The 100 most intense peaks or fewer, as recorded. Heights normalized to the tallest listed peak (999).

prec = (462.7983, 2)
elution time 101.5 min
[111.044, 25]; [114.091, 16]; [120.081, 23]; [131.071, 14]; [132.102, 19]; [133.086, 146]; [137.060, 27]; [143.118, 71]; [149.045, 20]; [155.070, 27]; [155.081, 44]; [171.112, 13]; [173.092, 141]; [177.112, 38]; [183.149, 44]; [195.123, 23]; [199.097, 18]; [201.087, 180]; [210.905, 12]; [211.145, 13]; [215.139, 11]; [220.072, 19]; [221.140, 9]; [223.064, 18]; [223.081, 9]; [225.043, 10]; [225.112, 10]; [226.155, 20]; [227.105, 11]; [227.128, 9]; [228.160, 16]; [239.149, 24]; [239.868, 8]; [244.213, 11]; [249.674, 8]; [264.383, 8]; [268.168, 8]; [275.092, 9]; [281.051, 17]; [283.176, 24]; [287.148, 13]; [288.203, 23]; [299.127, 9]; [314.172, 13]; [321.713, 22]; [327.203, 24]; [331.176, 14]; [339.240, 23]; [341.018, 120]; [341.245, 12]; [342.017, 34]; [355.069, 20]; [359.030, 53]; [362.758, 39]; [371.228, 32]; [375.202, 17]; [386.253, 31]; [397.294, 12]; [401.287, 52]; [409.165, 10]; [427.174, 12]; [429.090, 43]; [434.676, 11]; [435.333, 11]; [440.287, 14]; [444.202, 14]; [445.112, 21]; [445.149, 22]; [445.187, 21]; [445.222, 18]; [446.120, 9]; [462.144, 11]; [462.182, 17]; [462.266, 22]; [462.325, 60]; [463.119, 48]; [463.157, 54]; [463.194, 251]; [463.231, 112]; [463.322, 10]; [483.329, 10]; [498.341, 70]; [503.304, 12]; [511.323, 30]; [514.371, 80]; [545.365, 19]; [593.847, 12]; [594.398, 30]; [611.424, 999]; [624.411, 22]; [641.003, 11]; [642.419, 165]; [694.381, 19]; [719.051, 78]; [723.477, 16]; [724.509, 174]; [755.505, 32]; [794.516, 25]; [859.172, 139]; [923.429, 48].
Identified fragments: 132.102 is y1; 288.203 is y2; 401.287 is y3; 514.371 is y4; 611.424 is y5; 724.509 is y6; 362.758 is y6++; 201.087 is b2; 314.172 is b3; 114.091 is y1-H2O; 594.398 is y5-NH3; 173.092 is a2; 183.149 is internal-LP-CO; 211.145 is internal-LP
Rank 1: AELPLIRL
How sure: confident
Other possibilities: none close
Modifications: none | Precursor error: +1.8 ppm | From protein: DISP complex protein LRCH3 (LRCH3, Q96II8) | Location: 216-223 | Protein's organism: Homo sapiens | Order not fixed by the main ion series: A1-E2

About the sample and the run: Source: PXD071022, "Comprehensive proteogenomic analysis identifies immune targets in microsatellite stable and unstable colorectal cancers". Species: Homo sapiens. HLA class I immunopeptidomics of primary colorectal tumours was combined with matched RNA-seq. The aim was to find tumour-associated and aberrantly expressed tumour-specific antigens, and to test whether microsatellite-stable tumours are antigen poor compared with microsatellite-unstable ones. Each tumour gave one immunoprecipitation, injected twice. Sample conditions: material: primary tumor tissue (colon); clinical group: colorectal adenocarcinoma; extract: HLA class I peptides (W6/32 immunoprecipitation). These peptides were analyzed without prior protease digestion. Spectra were acquired on Orbitrap Ascend.